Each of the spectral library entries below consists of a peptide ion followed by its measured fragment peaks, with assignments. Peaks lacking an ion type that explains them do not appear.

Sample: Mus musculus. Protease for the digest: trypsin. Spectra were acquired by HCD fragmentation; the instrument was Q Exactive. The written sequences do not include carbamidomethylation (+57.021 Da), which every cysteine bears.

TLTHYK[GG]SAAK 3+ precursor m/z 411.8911
86.097 15 immonium L/I
110.072 13 immonium H
129.102 18 y1-18
130.086 11 y1-17
136.076 4 immonium Y
147.113 20 y1
159.076 1 internal SA
187.144 100 a2
211.119 4 internal TH-28
215.139 14 b2
218.150 8 y2
221.104 1 internal TH-18
239.114 29 internal TH
289.187 2 y3
376.219 11 y4
402.177 5 internal THY
405.887 2 precursor-18^3
453.243 7 b4
459.743 32 y7^2
501.262 4 y8-18^2
510.267 52 y8^2
557.806 2 y9-18^2
558.296 2 y9-17^2
564.281 1 internal YK[GG]SA
566.811 10 y9^2
618.358 10 y5
781.419 33 y6
918.485 2 y7
ID confidence: near certain